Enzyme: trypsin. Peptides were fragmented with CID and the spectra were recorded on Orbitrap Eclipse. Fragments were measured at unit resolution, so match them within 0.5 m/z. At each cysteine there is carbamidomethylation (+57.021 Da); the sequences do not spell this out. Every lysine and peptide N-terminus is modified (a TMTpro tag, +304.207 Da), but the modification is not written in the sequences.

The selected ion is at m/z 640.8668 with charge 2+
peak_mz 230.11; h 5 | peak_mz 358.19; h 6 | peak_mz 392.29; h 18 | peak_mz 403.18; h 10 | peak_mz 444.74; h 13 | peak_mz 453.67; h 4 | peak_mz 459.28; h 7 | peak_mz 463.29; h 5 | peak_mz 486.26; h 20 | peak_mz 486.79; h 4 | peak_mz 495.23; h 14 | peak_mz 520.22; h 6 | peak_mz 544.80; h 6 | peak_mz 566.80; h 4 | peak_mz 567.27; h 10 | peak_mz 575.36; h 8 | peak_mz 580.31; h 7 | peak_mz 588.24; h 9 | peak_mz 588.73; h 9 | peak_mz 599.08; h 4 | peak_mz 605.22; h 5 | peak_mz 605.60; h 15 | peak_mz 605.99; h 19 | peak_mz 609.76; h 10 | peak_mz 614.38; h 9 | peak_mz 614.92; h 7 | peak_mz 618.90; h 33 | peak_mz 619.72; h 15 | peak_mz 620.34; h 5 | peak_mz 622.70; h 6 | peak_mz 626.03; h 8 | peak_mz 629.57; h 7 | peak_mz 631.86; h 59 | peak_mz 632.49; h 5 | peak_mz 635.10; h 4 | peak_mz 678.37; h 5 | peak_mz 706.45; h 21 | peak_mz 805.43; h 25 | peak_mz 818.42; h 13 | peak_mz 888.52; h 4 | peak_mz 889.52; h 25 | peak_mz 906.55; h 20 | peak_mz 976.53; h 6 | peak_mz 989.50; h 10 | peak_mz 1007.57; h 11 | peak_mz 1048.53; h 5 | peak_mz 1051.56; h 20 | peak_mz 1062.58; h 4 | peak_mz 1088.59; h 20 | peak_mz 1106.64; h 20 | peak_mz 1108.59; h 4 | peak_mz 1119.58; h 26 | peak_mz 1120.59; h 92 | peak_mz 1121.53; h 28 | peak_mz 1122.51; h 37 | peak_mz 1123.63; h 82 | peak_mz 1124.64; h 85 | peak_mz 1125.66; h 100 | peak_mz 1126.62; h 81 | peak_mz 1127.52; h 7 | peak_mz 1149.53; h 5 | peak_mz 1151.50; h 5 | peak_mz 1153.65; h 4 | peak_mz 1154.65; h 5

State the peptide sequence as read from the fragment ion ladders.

Neutral mass 1279.719 Da (precursor m/z 640.8668, 2+).

y ladder, starting at 19.018 for water plus a proton, read from the C-terminus:
y? 575.36: +556.34 = a gap (residues unknown)
y? 818.42: +243.06 = a mass that would fit D + Q, or E + N, or G + W, or R + S
y? 889.52: +71.10 = A
Difference between MH+ and the last y ion: 391.21 = S with the terminal +304.21

In the b series, reading runs from the N-terminus and begins at a proton (1.007):
b1 392.29: +391.28 = S with the terminal +304.21
b2 463.29: +71.00 = A
b3 520.22: +56.93 = G
b4 706.45: +186.23 = W
b5 805.43: +98.98 = V
b6 906.55: +101.12 = T
b7 1007.57: +101.02 = T
b8 1106.64: +99.07 = V
The last b ion falls 156.08 short of MH+ minus water, which corresponds to R

The sequence assigned to this spectrum is SAGWVTTVR, and its computed mass is 1279.721 Da.

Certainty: very high
Labelled peaks:
631.86: parent-H2O++
805.43: b5+
889.52: y8+
706.45: b4+
906.55: b6+
1088.59: b8-H2O+
1106.64: b8+
392.29: b1+
818.42: y7+
1007.57: b7+
989.50: b7-H2O+
575.36: y5+
459.28: y4-NH3+
358.19: y3-NH3+
520.22: b3+
463.29: b2+
678.37: a4+
888.52: b6-H2O+